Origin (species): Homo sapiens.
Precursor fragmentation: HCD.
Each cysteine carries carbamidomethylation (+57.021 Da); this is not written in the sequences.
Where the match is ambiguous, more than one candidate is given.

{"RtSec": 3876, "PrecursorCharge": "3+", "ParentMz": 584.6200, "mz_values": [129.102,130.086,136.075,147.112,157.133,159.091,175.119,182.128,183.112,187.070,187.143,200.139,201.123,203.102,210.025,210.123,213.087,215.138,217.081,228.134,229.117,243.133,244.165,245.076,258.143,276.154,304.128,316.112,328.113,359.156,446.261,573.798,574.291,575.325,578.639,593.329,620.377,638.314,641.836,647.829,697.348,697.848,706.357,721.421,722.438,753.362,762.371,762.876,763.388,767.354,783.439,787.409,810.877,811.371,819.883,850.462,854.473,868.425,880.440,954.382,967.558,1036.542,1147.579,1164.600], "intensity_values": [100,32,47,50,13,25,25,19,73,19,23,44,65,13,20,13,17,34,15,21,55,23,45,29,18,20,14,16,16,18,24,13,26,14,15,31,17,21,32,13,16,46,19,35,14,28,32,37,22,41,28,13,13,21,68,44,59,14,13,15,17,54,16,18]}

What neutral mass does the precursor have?
1750.838 Da, the result of (m/z minus 1.00728) times 3.

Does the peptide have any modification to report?
No, nothing to report.

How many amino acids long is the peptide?
14 residues long.

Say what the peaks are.
mz,ion
129.102,y1-H2O+
130.086,y1-NH3+
147.112,y1+
159.091,Imm-W
201.123,a2+
215.138,int LE-CO
217.081,int DE-CO
229.117,b2+
243.133,int LE
245.076,int DE
258.143,y2-H2O+
276.154,y2+
359.156,int TEQ
446.261,y4+
573.798,y9-H2O++
574.291,y9-NH3++
593.329,y5+
638.314,y10-H2O++
697.848,y11++
721.421,y6+
753.362,y12-H2O++
762.371,y12++
762.876,y12++ M+1
810.877,y13-H2O++
811.371,y13-NH3++
819.883,y13++
850.462,y7+
1036.542,y8+
1147.579,y9-NH3+
1164.600,y9+

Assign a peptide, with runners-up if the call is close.
LDETEQWEKFGLEK
Est. probability: 99%
Other contenders: none